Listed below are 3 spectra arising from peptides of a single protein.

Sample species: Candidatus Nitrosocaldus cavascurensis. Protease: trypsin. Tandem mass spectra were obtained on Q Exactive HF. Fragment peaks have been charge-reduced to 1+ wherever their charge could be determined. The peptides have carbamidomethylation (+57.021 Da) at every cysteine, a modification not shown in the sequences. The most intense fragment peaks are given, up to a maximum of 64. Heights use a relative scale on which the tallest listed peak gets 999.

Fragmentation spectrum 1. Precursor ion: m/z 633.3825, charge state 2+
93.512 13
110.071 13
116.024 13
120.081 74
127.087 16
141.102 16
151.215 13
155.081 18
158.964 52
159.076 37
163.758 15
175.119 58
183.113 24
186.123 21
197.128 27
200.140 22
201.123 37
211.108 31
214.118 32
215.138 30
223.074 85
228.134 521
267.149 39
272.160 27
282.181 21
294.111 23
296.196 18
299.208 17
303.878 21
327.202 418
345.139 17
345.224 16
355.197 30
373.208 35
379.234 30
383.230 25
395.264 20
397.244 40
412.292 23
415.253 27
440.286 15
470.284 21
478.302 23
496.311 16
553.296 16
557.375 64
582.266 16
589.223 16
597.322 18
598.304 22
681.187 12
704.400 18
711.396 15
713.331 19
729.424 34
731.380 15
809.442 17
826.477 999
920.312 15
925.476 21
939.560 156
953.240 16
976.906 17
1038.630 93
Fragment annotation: internal-PG-CO = 127.087 | internal-PG = 155.081 | y1 = 175.119 | internal-NV-CO = 186.123 | a2 = 200.140 | b2-NH3 = 211.108 | internal-NV = 214.118 | b2 = 228.134 | a3 = 299.208 | b3 = 327.202 | y3 = 345.224 | a4 = 412.292 | b4 = 440.286 | y9 2+ = 470.284 | internal-PGDVLA = 553.296 | y5 = 557.375 | y7 = 729.424 | y8-NH3 = 809.442 | y8 = 826.477 | y9 = 939.560 | y10 = 1038.630
Proposed sequence: INVLPGDVLAVR 0.99

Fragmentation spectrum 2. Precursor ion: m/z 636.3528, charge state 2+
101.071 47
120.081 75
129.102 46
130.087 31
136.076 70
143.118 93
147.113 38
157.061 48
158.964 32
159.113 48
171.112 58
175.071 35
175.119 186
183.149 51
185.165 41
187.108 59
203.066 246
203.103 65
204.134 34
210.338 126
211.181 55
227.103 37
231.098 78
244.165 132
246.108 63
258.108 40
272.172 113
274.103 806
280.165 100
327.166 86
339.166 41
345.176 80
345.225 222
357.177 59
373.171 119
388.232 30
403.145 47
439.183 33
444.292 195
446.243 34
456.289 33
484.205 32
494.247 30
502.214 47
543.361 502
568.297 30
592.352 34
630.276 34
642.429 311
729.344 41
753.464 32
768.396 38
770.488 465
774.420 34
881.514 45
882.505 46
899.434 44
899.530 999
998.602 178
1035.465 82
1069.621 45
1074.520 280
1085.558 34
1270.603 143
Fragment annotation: immonium Q = 101.071 | internal-AV-CO = 143.118 | internal-AV = 171.112 | a2 = 175.071 | y1 = 175.119 | b2 = 203.066 | a3 = 246.108 | internal-EQ = 258.108 | b3 = 274.103 | internal-VEQ-H2O = 339.166 | a4 = 345.176 | y3 = 345.225 | internal-VEQ = 357.177 | b4 = 373.171 | y4 = 444.292 | b5-H2O = 484.205 | b5 = 502.214 | y5 = 543.361 | b6 = 630.276 | y6 = 642.429 | b7 = 729.344 | y7-NH3 = 753.464 | y7 = 770.488 | y8-H2O = 881.514 | y8-NH3 = 882.505 | y8 = 899.530 | y9 = 998.602
Proposed sequence: SDAVEQVVVGLR 0.99

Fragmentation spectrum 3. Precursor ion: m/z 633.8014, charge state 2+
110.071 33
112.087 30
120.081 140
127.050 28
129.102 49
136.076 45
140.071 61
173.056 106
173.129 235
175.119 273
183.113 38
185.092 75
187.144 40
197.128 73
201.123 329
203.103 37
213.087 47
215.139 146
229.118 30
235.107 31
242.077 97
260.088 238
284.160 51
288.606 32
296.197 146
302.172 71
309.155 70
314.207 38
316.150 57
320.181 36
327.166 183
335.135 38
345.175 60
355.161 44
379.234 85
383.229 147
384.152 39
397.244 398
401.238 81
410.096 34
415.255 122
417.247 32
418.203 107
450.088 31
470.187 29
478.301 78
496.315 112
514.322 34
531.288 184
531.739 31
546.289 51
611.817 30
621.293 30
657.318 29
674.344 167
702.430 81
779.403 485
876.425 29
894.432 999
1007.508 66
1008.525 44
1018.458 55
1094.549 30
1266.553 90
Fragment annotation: immonium R-NH3 = 112.087 | immonium F = 120.081 | b2 = 173.056 | internal-SI-CO = 173.129 | y1 = 175.119 | internal-SI-H2O = 183.113 | internal-TI-CO = 187.144 | internal-TI-H2O = 197.128 | internal-SI = 201.123 | internal-TI = 215.139 | internal-ID = 229.118 | b3-H2O = 242.077 | b3 = 260.088 | internal-DSI = 316.150 | b4-H2O = 355.161 | y3 = 418.203 | b5-H2O = 470.187 | y4 = 531.288 | y6 = 779.403 | y7-H2O = 876.425 | y7 = 894.432 | y8 = 1007.508 | y9 = 1094.549
Proposed sequence: GDSIDFTIQDR 0.99

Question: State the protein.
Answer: Putative Surface associated S-layer protein (NCAV_0187, A0A2K5AP30).

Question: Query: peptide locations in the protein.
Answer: GDSIDFTIQDR (545-555), SDAVEQVVVGLR (780-791), INVLPGDVLAVR (967-978).

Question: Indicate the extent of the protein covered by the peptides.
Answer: Residues covered: 35; residues in the protein: 1242; coverage: 3%.